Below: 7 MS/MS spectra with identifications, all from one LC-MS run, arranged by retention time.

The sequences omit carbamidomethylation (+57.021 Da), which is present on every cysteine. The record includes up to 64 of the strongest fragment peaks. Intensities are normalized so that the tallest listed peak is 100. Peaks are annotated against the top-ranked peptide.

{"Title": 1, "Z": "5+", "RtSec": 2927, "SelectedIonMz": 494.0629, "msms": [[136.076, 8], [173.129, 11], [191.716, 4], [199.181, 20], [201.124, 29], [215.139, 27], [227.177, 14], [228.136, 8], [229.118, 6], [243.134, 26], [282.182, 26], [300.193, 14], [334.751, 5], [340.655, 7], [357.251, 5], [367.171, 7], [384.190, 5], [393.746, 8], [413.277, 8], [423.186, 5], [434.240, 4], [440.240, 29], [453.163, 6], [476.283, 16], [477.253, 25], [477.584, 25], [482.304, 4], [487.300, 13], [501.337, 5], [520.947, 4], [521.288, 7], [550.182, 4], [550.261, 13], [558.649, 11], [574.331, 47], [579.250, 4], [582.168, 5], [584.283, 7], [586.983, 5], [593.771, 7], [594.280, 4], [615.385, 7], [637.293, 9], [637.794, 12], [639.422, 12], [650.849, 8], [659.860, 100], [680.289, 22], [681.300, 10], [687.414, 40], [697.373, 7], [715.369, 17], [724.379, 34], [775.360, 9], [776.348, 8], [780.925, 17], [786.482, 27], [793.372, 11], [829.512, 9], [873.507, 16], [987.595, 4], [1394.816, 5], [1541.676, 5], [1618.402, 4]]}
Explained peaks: 357.25 = y3 | 639.42 = y6 | 659.86 = y12^2 | 440.24 = y12^3 | 724.38 = y13^2 | 780.93 = y14^2 | 520.95 = y14^3 | 558.65 = y15^3 | 228.14 = b2 | 680.29 = b6 | 793.37 = b7 | 650.85 = y12-H2O^2 | 715.37 = y13-H2O^2 | 384.19 = b4-H2O | 775.36 = b7-H2O | 776.35 = b7-NH3 | 453.16 = internal SSYD | 579.25 = internal PQSHE | 136.08 = imm(Y)
Leading candidate: LNSSYDLLIEPQSHETPGKPLK
Chance of being right: 90%
Also possible: none found
Monoisotopic mass: 2465.2802 Da
Another precursor seems to contribute: ISVISGVGVR (2+), giving 201.12 = b2 | 300.19 = b3 | 413.28 = b4 | 487.30 = y5 | 574.33 = y6 | 687.41 = y7 | 786.48 = y8

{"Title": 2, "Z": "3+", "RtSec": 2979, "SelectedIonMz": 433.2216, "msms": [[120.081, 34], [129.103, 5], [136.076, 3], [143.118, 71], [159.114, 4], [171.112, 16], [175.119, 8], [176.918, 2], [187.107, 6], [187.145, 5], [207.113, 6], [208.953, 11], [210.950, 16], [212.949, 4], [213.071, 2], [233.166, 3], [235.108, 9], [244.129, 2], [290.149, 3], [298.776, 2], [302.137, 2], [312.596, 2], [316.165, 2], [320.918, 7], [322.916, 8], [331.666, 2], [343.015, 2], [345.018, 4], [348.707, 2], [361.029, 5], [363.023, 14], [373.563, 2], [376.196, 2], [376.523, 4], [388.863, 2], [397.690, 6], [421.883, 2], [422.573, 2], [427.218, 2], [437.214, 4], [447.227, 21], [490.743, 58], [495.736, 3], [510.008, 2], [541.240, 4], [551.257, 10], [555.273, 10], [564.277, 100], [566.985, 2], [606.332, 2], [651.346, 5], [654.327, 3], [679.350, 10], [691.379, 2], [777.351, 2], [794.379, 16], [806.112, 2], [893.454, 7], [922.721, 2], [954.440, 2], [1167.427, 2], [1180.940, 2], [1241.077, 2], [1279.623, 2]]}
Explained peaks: 175.12 = y1 | 290.15 = y2 | 437.21 = y3 | 551.26 = y4 | 679.35 = y5 | 794.38 = y6 | 397.69 = y6^2 | 893.45 = y7 | 447.23 = y7^2 | 490.74 = y8^2 | 564.28 = y9^2 | 376.52 = y9^3 | 171.11 = b2 | 331.67 = y5-NH3^2 | 777.35 = y6-NH3 | 555.27 = y9-H2O^2 | 143.12 = a2 | 427.22 = precursor-H2O^3 | 159.11 = internal SV-CO | 187.11 = internal SV | 207.11 = internal FS-CO | 235.11 = internal FS | 244.13 = internal DK | 302.14 = internal SVD | 120.08 = imm(F)
Leading candidate: GLFSVDKNFDR
Chance of being right: 99%
Also possible: none found
Monoisotopic mass: 1296.6463 Da

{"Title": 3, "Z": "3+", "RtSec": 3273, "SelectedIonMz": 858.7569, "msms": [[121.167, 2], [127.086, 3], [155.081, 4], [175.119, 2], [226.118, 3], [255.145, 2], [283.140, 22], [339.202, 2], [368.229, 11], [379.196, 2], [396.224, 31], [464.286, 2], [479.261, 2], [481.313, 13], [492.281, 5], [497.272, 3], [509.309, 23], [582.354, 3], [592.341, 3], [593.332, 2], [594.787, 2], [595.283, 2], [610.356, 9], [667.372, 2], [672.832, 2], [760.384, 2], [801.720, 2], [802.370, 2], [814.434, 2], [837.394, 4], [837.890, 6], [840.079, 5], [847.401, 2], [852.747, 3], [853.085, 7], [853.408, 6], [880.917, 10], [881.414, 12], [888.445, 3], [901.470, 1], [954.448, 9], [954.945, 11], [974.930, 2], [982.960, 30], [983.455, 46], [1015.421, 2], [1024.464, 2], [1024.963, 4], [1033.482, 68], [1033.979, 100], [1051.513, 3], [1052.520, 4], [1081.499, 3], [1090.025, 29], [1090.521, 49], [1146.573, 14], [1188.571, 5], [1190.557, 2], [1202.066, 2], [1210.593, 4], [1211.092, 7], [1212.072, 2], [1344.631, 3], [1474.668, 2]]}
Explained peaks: 175.12 = y1 | 760.38 = y6 | 888.45 = y7 | 1051.51 = y8 | 1188.57 = y9 | 594.79 = y9^2 | 672.83 = y11^2 | 837.39 = y14^2 | 880.92 = y15^2 | 954.45 = y16^2 | 982.96 = y17^2 | 1033.48 = y18^2 | 1090.03 = y19^2 | 1146.57 = y20^2 | 1210.59 = y21^2 | 155.08 = b2 | 283.14 = b3 | 396.22 = b4 | 509.31 = b5 | 610.36 = b6 | 667.37 = b7 | 814.43 = b8 | 901.47 = b9 | 1024.46 = y18-H2O^2 | 1024.96 = y18-NH3^2 | 1081.50 = y19-NH3^2 | 1202.07 = y21-NH3^2 | 379.20 = b4-NH3 | 492.28 = b5-NH3 | 592.34 = b6-H2O | 593.33 = b6-NH3 | 127.09 = a2 | 255.15 = a3 | 368.23 = a4 | 481.31 = a5 | 852.75 = precursor-H2O^3 | 853.09 = precursor-NH3^3 | 226.12 = internal PQ | 339.20 = internal PQL | 595.28 = y9^2 iso1 | 837.89 = y14^2 iso1 | 881.41 = y15^2 iso1 | 954.95 = y16^2 iso1 | 983.46 = y17^2 iso1 | 1033.98 = y18^2 iso1 | 1052.52 = y8 iso1 | 1090.52 = y19^2 iso1 | 1211.09 = y21^2 iso1
Leading candidate: GPQLITGFSAEEGVHYQNETIQR
Chance of being right: 99%
Also possible: none found
Monoisotopic mass: 2573.2510 Da

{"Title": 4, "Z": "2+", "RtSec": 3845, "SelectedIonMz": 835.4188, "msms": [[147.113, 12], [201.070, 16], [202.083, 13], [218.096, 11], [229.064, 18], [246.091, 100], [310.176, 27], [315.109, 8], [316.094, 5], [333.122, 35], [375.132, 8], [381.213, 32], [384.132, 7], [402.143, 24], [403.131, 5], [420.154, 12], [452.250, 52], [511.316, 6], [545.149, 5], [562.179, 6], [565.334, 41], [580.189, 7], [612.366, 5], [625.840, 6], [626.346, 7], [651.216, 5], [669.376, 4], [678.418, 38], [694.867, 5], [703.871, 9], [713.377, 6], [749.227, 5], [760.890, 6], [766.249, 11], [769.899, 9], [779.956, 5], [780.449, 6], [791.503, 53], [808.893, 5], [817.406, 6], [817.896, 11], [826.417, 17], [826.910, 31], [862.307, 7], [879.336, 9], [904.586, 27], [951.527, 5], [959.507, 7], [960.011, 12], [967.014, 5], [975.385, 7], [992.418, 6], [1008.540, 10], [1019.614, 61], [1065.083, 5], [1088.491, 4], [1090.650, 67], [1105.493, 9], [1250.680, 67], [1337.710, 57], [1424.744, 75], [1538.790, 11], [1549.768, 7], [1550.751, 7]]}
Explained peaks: 147.11 = y1 | 310.18 = y2 | 381.21 = y3 | 452.25 = y4 | 565.33 = y5 | 678.42 = y6 | 791.50 = y7 | 904.59 = y8 | 1019.61 = y9 | 1090.65 = y10 | 1250.68 = y11 | 625.84 = y11^2 | 1337.71 = y12 | 1424.74 = y13 | 1538.79 = y14 | 769.90 = y14^2 | 246.09 = b2 | 333.12 = b3 | 420.15 = b4 | 580.19 = b5 | 651.22 = b6 | 766.25 = b7 | 879.34 = b8 | 992.42 = b9 | 1105.49 = b10 | 703.87 = y13-H2O^2 | 760.89 = y14-H2O^2 | 229.06 = b2-NH3 | 315.11 = b3-H2O | 316.09 = b3-NH3 | 402.14 = b4-H2O | 403.13 = b4-NH3 | 562.18 = b5-H2O | 749.23 = b7-NH3 | 862.31 = b8-NH3 | 975.39 = b9-NH3 | 218.10 = a2 | 826.42 = precursor-H2O^2 | 826.91 = precursor-NH3^2 | 202.08 = internal NS | 626.35 = y11^2 iso1
Leading candidate: MNSSCADILLLAAYK
Chance of being right: 99%
Also possible: none found
Monoisotopic mass: 1668.8215 Da

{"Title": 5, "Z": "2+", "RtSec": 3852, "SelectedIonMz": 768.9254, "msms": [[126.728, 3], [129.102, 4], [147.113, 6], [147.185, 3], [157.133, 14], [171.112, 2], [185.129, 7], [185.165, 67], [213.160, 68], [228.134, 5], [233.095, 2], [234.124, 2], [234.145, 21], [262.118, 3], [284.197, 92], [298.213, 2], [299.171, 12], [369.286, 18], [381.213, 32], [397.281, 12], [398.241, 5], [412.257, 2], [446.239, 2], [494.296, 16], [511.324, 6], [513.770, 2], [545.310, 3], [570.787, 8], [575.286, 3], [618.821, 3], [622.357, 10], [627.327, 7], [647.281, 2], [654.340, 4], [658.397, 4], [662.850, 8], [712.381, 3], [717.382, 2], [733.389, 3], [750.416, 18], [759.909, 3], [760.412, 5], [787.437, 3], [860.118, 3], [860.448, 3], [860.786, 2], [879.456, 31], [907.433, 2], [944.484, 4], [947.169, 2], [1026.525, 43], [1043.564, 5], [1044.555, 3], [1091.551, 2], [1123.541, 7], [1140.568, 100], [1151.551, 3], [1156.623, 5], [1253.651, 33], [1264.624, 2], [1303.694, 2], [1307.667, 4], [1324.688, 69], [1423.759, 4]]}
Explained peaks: 147.11 = y1 | 234.15 = y2 | 381.21 = y3 | 494.30 = y4 | 622.36 = y5 | 750.42 = y6 | 879.46 = y7 | 1026.53 = y8 | 513.77 = y8^2 | 1140.57 = y9 | 570.79 = y9^2 | 1253.65 = y10 | 627.33 = y10^2 | 1324.69 = y11 | 662.85 = y11^2 | 1423.76 = y12 | 712.38 = y12^2 | 213.16 = b2 | 284.20 = b3 | 397.28 = b4 | 511.32 = b5 | 658.40 = b6 | 787.44 = b7 | 1303.69 = b11 | 129.10 = y1-H2O | 733.39 = y6-NH3 | 1123.54 = y9-NH3 | 618.82 = y10-NH3^2 | 1307.67 = y11-NH3 | 654.34 = y11-NH3^2 | 185.17 = a2 | 369.29 = a4 | 760.41 = precursor-NH3^2 | 157.13 = internal AI-CO | 171.11 = internal VA | 185.13 = internal AI | 228.13 = internal IN | 234.12 = internal NF-CO | 262.12 = internal NF | 299.17 = internal AIN | 398.24 = internal VAIN | 446.24 = internal AINF
Leading candidate: LVAINFEQQIFSK
Chance of being right: 99%
Also possible: none found
Monoisotopic mass: 1535.8348 Da

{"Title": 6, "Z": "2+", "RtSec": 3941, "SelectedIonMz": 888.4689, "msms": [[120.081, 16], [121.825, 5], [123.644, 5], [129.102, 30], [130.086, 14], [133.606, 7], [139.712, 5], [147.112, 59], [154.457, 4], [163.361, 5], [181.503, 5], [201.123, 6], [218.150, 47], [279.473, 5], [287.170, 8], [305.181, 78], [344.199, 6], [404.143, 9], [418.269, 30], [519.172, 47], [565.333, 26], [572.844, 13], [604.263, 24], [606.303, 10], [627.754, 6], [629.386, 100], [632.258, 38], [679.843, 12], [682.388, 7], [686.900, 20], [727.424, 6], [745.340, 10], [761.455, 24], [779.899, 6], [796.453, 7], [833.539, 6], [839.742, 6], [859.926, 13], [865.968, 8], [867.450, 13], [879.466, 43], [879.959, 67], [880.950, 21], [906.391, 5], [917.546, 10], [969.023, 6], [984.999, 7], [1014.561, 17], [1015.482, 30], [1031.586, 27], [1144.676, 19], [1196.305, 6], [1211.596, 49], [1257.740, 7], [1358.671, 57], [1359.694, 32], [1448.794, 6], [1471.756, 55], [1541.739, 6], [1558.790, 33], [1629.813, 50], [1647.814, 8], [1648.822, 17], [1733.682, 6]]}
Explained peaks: 147.11 = y1 | 218.15 = y2 | 305.18 = y3 | 418.27 = y4 | 565.33 = y5 | 761.46 = y7 | 917.55 = y8 | 1031.59 = y9 | 1144.68 = y10 | 572.84 = y10^2 | 629.39 = y11^2 | 686.90 = y12^2 | 404.14 = b3 | 519.17 = b4 | 632.26 = b5 | 745.34 = b6 | 1015.48 = b8 | 1211.60 = b10 | 606.30 = b10^2 | 1358.67 = b11 | 679.84 = b11^2 | 1471.76 = b12 | 1558.79 = b13 | 779.90 = b13^2 | 1629.81 = b14 | 129.10 = y1-H2O | 130.09 = y1-NH3 | 201.12 = y2-NH3 | 287.17 = y3-H2O | 1014.56 = y9-NH3 | 604.26 = a5 | 879.47 = precursor-H2O^2 | 879.96 = precursor-NH3^2 | 344.20 = internal PVF | 120.08 = imm(F)
Leading candidate: [-17.0265]-QYEDILNRPVFLSAK
Chance of being right: 99%
Also possible: none found
Monoisotopic mass: 1774.9254 Da

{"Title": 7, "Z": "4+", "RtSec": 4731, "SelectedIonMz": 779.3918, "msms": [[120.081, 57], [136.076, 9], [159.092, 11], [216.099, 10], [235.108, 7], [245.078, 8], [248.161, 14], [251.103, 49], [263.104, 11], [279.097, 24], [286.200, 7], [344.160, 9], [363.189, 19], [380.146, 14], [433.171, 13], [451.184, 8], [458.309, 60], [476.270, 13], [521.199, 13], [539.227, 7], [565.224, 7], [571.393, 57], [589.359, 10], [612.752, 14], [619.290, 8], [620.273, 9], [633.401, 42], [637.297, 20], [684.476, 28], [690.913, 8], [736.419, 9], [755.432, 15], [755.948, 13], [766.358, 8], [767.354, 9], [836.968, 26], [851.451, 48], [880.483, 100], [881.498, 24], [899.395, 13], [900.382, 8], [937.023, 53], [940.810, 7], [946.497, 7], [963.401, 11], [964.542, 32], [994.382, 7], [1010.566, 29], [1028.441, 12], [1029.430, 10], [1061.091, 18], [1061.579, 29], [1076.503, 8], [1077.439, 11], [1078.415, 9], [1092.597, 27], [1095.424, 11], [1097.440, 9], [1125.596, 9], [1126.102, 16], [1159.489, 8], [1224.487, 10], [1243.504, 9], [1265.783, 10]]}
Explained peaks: 458.31 = y4 | 571.39 = y5 | 286.20 = y5^2 | 684.48 = y6 | 1265.78 = y11 | 633.40 = y11^2 | 690.91 = y12^2 | 755.43 = y13^2 | 836.97 = y14^2 | 880.48 = y15^2 | 937.02 = y16^2 | 1010.57 = y17^2 | 1061.09 = y18^2 | 1125.60 = y19^2 | 279.10 = b2 | 380.15 = b3 | 451.18 = b4 | 565.22 = b5 | 994.38 = b9 | 1095.42 = b10 | 1159.49 = b20^2 | 433.17 = b4-H2O | 1077.44 = b10-H2O | 1078.42 = b10-NH3 | 1224.49 = b11-H2O | 1029.43 = b18-NH3^2 | 251.10 = a2 | 245.08 = internal ED | 120.08 = imm(F) | 136.08 = imm(Y) | 159.09 = imm(W) | 1126.10 = y19^2 iso1
Leading candidate: DYTANGGWETFLSYEDPKQDILIGLLR
Chance of being right: 99%
Also possible: none found
Monoisotopic mass: 3113.5346 Da
Another precursor seems to contribute: QFDFVFDESQQIDFLLDTK (3+), giving 248.16 = y2 | 363.19 = y3 | 476.27 = y4 | 589.36 = y5 | 637.30 = b5 | 736.42 = y6 | 851.45 = y7 | 899.40 = b7 | 1028.44 = b8 | 1092.60 = y9

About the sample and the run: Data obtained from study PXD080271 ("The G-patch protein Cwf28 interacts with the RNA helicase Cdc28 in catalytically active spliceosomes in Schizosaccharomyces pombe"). Sample: Schizosaccharomyces pombe. Sample conditions: strain: h- cwf28-TAP::KanMX4; genotype: Cwf28 C-terminally TAP-tagged; material: tandem affinity purification eluate from cells; treatment: bait: Cwf28-TAP; medium: YE + 5S, 32 °C; extract: tandem affinity purification, tryptic digest. Enzyme: trypsin. Acquisition details: instrument LTQ Orbitrap Elite, fragmentation HCD.